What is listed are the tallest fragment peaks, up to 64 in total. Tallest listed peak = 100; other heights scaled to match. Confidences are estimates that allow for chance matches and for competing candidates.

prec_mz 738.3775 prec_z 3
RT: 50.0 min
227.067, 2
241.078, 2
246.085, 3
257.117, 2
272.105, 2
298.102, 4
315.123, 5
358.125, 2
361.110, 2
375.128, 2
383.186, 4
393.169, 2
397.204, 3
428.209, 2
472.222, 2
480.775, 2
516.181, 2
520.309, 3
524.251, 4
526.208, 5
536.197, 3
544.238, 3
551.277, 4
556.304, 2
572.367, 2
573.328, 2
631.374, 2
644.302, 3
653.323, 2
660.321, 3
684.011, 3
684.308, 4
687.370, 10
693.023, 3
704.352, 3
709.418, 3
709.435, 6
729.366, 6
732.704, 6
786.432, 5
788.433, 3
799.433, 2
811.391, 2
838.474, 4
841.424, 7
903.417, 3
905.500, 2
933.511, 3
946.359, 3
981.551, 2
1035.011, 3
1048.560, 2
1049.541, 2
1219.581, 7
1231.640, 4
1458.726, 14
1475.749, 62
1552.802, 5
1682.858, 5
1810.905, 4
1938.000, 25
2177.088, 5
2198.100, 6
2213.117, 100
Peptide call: FQKQEGELSWAAEHVVGVAK
Match confidence: high
Also possible: n/a
Elemental formula: C100H153N27O30 | Theoretical neutral mass: 2212.1277 Da | Mass error: -7.7 ppm | Share of listed intensity explained: 40% | Bonds covered: 7 of 19 | Precursor neutral mass: 2212.111 Da
Peak annotations: 572.367 (y6) | 709.435 (y7) | 838.474 (y8) | 1552.802 (y15) | 841.424 (y16^2+) | 1938.000 (y18) | 524.251 (b9^2+) | 644.302 (b5-NH3) | 472.222 (b8-NH3^2+) | 732.704 (p-NH3^3+) | 2213.117 (p)

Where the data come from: The protein sample was treated with trypsin for digestion.